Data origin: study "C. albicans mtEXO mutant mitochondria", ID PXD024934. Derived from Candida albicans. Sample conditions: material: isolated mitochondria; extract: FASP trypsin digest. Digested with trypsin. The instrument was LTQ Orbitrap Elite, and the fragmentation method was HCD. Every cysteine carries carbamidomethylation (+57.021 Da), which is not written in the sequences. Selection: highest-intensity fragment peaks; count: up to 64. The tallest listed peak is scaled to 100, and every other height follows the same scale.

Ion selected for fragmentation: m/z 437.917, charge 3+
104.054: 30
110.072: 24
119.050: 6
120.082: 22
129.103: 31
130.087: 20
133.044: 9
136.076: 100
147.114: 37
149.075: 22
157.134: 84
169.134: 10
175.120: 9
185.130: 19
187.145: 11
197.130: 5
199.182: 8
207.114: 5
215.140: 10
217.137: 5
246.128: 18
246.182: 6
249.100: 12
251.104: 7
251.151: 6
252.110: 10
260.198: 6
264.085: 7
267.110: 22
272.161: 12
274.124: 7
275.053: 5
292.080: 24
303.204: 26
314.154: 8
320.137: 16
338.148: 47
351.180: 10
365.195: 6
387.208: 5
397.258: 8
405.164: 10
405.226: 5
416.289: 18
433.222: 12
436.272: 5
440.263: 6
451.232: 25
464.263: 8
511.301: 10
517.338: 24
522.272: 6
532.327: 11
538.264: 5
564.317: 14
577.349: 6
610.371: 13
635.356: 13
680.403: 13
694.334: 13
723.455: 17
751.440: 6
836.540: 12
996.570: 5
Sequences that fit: {"AIMCLLVNHIK": 0.99}
Calculated mass: 1310.7203 Da
Matched intensity: 36%
Bonds covered: 9 of 10
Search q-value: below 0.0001
Neutral mass: 1310.729 Da
Order not fixed by the main ion series: A1-I2
Annotation: 104.054 Imm-M; 110.072 Imm-H; 129.103 y1-H2O; 130.087 y1-NH3; 133.044 Imm-C(cam); 147.114 y1; 157.134 a2; 185.130 b2; 260.198 y2; 351.180 VNH internal; 365.195 NHI internal; 387.208 CLL internal; 397.258 y3; 405.164 IMC internal; 464.263 LVNH internal; 511.301 y4; 610.371 y5; 723.455 y6; 836.540 y7; 996.570 y8